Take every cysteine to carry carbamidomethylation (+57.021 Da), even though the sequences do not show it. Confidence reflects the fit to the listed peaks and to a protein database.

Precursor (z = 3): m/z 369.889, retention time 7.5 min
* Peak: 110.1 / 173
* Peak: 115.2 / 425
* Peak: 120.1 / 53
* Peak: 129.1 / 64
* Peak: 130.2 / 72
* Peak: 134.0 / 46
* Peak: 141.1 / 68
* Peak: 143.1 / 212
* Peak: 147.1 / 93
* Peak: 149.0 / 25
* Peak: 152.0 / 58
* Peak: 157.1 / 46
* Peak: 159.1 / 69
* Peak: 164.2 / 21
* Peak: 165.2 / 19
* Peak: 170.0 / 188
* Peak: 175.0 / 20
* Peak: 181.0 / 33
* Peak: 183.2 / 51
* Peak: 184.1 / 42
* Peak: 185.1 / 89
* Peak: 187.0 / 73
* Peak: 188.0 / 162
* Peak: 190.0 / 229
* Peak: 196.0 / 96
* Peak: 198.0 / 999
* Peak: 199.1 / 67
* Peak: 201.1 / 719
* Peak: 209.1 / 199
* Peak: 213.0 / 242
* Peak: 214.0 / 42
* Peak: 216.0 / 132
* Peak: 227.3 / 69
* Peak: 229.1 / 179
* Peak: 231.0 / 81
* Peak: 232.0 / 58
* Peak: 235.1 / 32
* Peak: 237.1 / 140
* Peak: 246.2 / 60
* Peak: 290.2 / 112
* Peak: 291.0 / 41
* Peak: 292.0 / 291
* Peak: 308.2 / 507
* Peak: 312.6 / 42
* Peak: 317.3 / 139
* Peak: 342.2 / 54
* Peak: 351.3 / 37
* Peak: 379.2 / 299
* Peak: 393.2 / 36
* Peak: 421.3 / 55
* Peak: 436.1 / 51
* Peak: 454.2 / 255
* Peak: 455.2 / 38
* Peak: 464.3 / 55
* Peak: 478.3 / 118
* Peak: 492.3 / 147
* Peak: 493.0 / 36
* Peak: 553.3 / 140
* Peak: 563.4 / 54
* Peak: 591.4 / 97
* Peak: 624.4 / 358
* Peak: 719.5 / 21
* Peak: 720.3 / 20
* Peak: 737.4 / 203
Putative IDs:
* AADLLAVHAVK | 99%
Mods: none; Molecular formula: C50H86N14O14; Calculated monoisotopic mass: 1106.6448 Da; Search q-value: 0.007
Annotation: 110.1 imm. H, 115.2 a2, 143.1 b2, 147.1 y1, 159.1 y3++, 209.1 y6+++, 229.1 y2-NH3, 246.2 y2, 312.6 y6++, 317.3 y3, 454.2 y4, 455.2 y4 iso1, 553.3 y5, 624.4 y6, 737.4 y7

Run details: Proteins were digested with trypsin. The experiment used Orbitrap Fusion Lumos as its mass spectrometer. Fragment m/z values are accurate only to about 0.5.